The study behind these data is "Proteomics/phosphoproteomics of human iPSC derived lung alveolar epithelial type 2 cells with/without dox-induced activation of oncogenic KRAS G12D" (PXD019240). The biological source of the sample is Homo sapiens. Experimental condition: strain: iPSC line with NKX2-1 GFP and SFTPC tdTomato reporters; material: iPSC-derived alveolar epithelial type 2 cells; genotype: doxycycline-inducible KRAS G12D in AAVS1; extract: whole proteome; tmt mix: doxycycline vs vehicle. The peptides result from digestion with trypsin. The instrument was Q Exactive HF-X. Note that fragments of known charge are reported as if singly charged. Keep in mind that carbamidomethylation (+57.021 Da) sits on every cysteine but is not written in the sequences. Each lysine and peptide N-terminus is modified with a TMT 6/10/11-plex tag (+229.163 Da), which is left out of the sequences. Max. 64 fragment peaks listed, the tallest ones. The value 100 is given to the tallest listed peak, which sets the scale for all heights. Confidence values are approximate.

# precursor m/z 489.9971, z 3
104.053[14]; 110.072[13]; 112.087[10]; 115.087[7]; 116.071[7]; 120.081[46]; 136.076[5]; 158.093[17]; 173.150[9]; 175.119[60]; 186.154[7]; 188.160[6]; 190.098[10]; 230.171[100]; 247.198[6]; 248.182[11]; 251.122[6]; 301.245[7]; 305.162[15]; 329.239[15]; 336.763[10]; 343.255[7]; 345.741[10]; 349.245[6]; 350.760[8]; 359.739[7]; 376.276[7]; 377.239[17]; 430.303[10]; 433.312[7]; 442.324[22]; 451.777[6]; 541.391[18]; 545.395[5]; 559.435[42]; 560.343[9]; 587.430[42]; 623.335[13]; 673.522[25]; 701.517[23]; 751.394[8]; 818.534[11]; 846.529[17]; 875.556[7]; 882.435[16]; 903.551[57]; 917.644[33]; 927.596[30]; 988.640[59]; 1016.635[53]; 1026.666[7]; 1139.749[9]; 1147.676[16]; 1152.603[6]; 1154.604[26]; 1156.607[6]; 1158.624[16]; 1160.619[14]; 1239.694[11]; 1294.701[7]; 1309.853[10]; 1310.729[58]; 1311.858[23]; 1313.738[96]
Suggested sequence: VIVPQLKGR, 90%
Formula: C62[13C]8H124N16[15N]2O15
Calculated monoisotopic mass: 1466.9703 Da
Precursor error: -0.5 ppm
Explained intensity: 23%
Backbone bonds with an ion: 4 of 8
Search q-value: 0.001
Protein: Aminomethyltransferase, mitochondrial (AMT, P48728)
Residues: 307-315
Precursor neutral mass: 1466.969 Da
Residues whose order the peaks leave open: P4-G8
Assignments:
175.119  y1 +R
927.596  y6
1026.666  y7 +V
1139.749  y8 +I
329.239  b1 +V
442.324  b2 +I
541.391  b3 +V
158.093  y1-17
301.245  a1
112.087  imm. R-17
230.171  tag ion